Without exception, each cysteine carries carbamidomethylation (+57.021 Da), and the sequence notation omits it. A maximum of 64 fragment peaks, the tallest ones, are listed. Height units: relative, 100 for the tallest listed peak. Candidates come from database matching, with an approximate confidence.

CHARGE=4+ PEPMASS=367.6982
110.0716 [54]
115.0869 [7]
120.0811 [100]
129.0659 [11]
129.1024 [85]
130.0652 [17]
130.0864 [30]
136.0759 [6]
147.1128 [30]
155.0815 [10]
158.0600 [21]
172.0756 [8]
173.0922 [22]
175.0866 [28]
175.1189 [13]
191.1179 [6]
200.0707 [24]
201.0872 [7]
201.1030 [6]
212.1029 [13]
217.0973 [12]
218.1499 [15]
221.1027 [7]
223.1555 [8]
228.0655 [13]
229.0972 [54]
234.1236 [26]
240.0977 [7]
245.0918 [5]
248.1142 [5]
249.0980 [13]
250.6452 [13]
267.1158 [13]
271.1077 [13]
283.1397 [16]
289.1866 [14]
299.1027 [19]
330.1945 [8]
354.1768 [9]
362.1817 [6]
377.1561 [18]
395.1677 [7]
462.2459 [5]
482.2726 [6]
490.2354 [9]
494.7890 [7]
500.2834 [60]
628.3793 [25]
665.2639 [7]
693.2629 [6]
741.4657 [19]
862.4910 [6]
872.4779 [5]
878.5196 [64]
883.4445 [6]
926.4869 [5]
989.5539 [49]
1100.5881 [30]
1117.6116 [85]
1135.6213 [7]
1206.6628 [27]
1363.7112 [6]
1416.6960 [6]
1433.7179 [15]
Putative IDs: {"NFAQEHLKPNAAK": "80%", "NFAEQHLKPNAAK": "10%"}
The fragments do not clearly separate these candidates.
Precursor neutral mass: 1466.764 Da
Identified fragments, taking the likeliest candidate:
immonium H	110.07
immonium F	120.08
y1-H2O+	129.10
y1-NH3+	130.09
y1+	147.11
int(PN)	212.10
y2+	218.15
a2+	234.12
b2-NH3+	245.09
y5++	250.65
int(PNA)	283.14
y3+	289.19
int(PNAA)	354.18
int(QEH-H2O)	377.16
int(QEH)	395.17
y5+	500.28
y6+	628.38
y7+	741.47
y8+	878.52
y9-H2O+	989.55
y10-H2O+	1117.61
y10+	1135.62
y11+	1206.66

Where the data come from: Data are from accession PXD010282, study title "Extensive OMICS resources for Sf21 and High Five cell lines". Organisms in this study: Spodoptera frugiperda and Trichoplusia ni. The sample: strain: Sf21; material: cells; extract: tryptic peptides, high pH reversed-phase prefractionated; method: MaxQuant Andromeda peak list, HCD FTMS. The sample was digested using trypsin. Note that fragments of known charge are reported as if singly charged.